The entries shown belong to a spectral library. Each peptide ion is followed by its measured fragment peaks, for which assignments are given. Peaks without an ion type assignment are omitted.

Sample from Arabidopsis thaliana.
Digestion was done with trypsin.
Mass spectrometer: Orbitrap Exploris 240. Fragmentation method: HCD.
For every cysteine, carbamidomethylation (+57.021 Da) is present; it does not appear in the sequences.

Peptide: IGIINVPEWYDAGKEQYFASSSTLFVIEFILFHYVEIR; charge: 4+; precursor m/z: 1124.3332
120.081 39 F immonium
136.076 15 Y immonium
159.092 40 W immonium
171.114 22 b2
175.119 31 y1
186.125 31 GK internal
214.119 16 NV internal
227.104 20 PE internal
228.135 53 IN internal
284.198 100 b3
288.204 42 y2
327.204 26 INV internal
369.287 28 a4
397.284 19 b4
398.238 28 GIIN internal
413.185 16 PEW internal
494.298 42 b5-NH3
511.323 19 b5
516.314 16 y4
582.400 21 a6
593.370 26 b6-NH3
610.396 60 b6
679.378 25 y5
691.276 20 PEWYD internal
789.943 20 y12 2+
816.440 69 y6
963.506 65 y7
1076.602 62 y8
1150.629 18 y19 2+
1186.139 17 y20 2+
1189.677 31 y9
1295.646 55 y32 3+
1336.727 42 y10
1465.789 36 y11
1466.796 39 y11 isotope
1578.877 47 y12
Probability: 0.99

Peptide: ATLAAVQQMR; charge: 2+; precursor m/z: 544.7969
143.082 4 AA internal
143.118 13 AV-CO internal
145.098 20 a2
155.082 11 b2-H2O
157.134 13 LA-CO internal
171.113 6 AV internal
173.093 25 b2
175.120 26 y1
185.130 14 LA internal
187.144 12 TL-CO internal
197.129 14 TL-H2O internal
215.140 26 TL internal
256.166 9 LAA internal
268.166 59 b3-H2O
286.178 11 b3
306.161 8 y2
329.220 4 a4
339.204 5 b4-H2O
357.215 13 b4
410.240 6 b5-H2O
434.218 10 y3
562.278 44 y4
661.347 56 y5
715.357 4 y6-NH3
732.384 96 y6
786.398 4 y7-NH3
803.423 100 y7
916.506 31 y8
Probability: 0.99